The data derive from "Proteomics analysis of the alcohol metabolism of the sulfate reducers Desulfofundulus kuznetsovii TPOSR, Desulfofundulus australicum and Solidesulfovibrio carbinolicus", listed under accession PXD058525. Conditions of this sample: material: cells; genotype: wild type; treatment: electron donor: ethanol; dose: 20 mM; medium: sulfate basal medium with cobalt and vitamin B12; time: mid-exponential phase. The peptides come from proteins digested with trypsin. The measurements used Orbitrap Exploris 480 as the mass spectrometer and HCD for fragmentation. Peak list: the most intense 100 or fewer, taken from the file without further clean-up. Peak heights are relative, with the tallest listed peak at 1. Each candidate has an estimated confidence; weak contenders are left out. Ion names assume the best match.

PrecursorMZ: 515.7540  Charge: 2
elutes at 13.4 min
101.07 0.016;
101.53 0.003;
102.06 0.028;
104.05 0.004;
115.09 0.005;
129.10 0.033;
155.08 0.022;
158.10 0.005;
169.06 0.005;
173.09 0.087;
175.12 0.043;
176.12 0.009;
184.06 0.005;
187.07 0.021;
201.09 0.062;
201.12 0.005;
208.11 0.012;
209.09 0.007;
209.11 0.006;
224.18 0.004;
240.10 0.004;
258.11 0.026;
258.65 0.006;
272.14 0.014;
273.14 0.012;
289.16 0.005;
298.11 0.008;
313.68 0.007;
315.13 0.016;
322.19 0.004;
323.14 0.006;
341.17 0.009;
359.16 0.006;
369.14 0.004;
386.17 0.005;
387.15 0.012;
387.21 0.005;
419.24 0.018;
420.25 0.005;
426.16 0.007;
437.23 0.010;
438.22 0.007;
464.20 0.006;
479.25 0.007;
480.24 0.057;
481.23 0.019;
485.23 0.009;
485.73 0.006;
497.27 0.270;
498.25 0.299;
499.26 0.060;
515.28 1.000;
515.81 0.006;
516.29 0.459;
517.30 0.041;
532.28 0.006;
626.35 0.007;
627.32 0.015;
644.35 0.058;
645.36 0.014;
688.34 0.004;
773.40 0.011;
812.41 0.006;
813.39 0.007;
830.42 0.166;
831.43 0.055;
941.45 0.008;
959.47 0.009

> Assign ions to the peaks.
175.12 -> y1, 322.19 -> y2, 419.24 -> y3, 258.65 -> y4²⁺, 644.35 -> y5, 773.40 -> y6, 830.42 -> y7, 959.47 -> y8, 201.09 -> b2, 258.11 -> b3, 387.15 -> b4, 158.10 -> y1-NH3, 627.32 -> y5-NH3, 812.41 -> y7-H2O, 813.39 -> y7-NH3, 941.45 -> y8-H2O, 240.10 -> b3-H2O, 369.14 -> b4-H2O, 173.09 -> a2, 359.16 -> a4, 169.06 -> internal-EG-H2O, 187.07 -> internal-EG, 315.13 -> internal-GEQ, 101.07 -> imm(Q), 102.06 -> imm(E), 176.12 -> y1 iso1, 420.25 -> y3 iso1, 645.36 -> y5 iso1, 831.43 -> y7 iso1

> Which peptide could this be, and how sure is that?
AEGEQPPFR
Confidence in the match: almost certain

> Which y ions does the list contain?
y1, y2, y3, y4, y5, y6, y7 and y8.

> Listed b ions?
b2, b3 and b4.